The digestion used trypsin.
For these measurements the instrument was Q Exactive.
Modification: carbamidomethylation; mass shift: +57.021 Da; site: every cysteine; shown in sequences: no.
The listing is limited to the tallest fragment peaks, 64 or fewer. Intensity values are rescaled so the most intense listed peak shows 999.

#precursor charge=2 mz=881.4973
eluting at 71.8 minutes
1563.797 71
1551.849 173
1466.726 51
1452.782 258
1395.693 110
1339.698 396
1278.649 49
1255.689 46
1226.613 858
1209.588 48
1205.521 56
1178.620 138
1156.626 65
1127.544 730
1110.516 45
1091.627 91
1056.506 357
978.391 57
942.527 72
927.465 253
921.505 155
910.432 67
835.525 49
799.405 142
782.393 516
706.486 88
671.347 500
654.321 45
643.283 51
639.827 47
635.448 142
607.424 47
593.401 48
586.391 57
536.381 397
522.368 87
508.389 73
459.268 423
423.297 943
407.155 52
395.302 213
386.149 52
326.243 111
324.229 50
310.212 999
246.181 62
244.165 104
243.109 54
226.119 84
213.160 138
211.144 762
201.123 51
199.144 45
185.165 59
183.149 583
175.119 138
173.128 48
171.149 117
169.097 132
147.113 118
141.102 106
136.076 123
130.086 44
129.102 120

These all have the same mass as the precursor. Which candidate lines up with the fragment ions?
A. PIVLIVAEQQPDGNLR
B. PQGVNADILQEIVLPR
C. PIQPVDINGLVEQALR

A, i.e. PIVLIVAEQQPDGNLR. Matches among the b and y ions: 18 for A, 3 for B and 3 for C.

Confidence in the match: 99%
Peaks accounted for:
175.119  y1
183.149  a2
185.165  IV-28 internal
211.144  b2
213.160  IV internal
226.119  QP internal
310.212  b3
326.243  IVL internal
395.302  a4
423.297  b4
459.268  y4
508.389  a5
536.381  b5
635.448  b6
654.321  y6-17
671.347  y6
706.486  b7
799.405  y7
835.525  b8
910.432  y8-17
927.465  y8
1056.506  y9
1110.516  y10-17
1127.544  y10
1209.588  y11-17
1226.613  y11
1339.698  y12
1452.782  y13
1551.849  y14
Another precursor seems to contribute: VVPAGCSGLGYDLNLVK/2 at m/z 881.46, with y1 147.113, b2 199.144, y2 246.181, y5 586.391, y8 921.505, y13 1395.693, y14 1466.726